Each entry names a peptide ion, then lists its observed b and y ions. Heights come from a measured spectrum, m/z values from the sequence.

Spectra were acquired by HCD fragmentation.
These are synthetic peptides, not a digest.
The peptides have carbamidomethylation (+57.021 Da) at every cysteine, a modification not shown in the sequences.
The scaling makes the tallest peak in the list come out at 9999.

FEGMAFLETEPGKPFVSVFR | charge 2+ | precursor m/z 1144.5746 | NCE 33
* 175.119=714 = y1
* 277.118=1094 = b2
* 322.187=333 = y2
* 334.140=2861 = b3
* 421.256=228 = y3
* 465.180=627 = b4
* 508.288=871 = y4
* 536.217=1195 = b5
* 567.327=482 = y10^2+
* 683.286=663 = b6
* 796.370=407 = b7
* 851.477=4179 = y7
* 876.970=341 = y15^2+
* 912.488=620 = y16^2+
* 979.572=405 = y8
* 1006.519=469 = y18^2+
* 1036.594=363 = y9
* 1133.647=9999 = y10
* 1262.689=1874 = y11
* 1363.737=3257 = y12
* 1492.779=3208 = y13
* 1605.864=1828 = y14
* 1752.932=571 = y15

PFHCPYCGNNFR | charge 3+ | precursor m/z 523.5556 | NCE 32
* 175.119=939 = y1
* 245.128=133 = b2
* 271.613=1449 = b4^2+
* 320.139=965 = b5^2+
* 322.187=891 = y2
* 382.187=2087 = b3
* 384.166=603 = y6^2+
* 401.671=727 = b6^2+
* 436.230=1102 = y3
* 481.686=319 = b7^2+
* 514.224=2160 = y8^2+
* 542.218=4458 = b4
* 550.273=1739 = y4
* 594.240=422 = y9^2+
* 607.295=9560 = y5
* 639.271=771 = b5
* 736.303=252 = y11^2+
* 767.325=9999 = y6
* 802.334=1638 = b6
* 930.389=1625 = y7
* 1027.441=1356 = y8
* 1187.472=513 = y9

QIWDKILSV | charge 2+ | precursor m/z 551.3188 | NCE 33
* 118.086=3071 = y1
* 205.118=9999 = y2
* 242.150=2441 = b2
* 318.202=756 = y3
* 428.229=283 = b3
* 430.747=289 = y7^2+
* 492.779=1128 = b8^2+
* 559.381=1600 = y5
* 671.351=501 = b5
* 674.408=2593 = y6
* 784.435=1190 = b6
* 860.488=3652 = y7
* 897.519=445 = b7
* 973.572=229 = y8

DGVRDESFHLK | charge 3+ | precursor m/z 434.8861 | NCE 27
* 147.113=2668 = y1
* 173.056=2126 = b2
* 199.132=1733 = y3^2+
* 214.616=294 = b4^2+
* 260.197=3462 = y2
* 272.124=634 = b3
* 272.130=634 = b5^2+
* 272.666=1224 = y4^2+
* 316.182=2683 = y5^2+
* 336.651=328 = b6^2+
* 380.703=671 = y6^2+
* 397.256=4052 = y3
* 428.225=1582 = b4
* 438.217=348 = y7^2+
* 516.267=6035 = y8^2+
* 522.231=1765 = b9^2+
* 543.252=2401 = b5
* 544.324=3442 = y4
* 565.801=7885 = y9^2+
* 578.773=650 = b10^2+
* 594.312=9999 = y10^2+
* 631.356=4021 = y5
* 672.295=2563 = b6
* 759.327=1952 = b7
* 875.426=543 = y7
* 906.395=2265 = b8

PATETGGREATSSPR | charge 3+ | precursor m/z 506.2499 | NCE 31
* 169.097=2042 = b2
* 175.119=149 = y1
* 270.145=269 = b3
* 399.187=188 = b4
* 446.236=235 = y4
* 450.215=207 = b9^2+
* 509.257=648 = y10^2+
* 559.781=2561 = y11^2+
* 624.302=2148 = y12^2+
* 674.826=9999 = y13^2+
* 710.345=7411 = y14^2+

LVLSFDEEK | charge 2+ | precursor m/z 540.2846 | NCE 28
* 147.113=84 = y1
* 213.160=4006 = b2
* 276.155=205 = y2
* 326.244=325 = b3
* 334.150=13 = y5^2+
* 405.198=205 = y3
* 413.276=91 = b4
* 434.208=587 = y7^2+
* 483.743=69 = y8^2+
* 520.225=293 = y4
* 667.293=935 = y5
* 754.325=3127 = y6
* 867.409=9999 = y7
* 966.478=770 = y8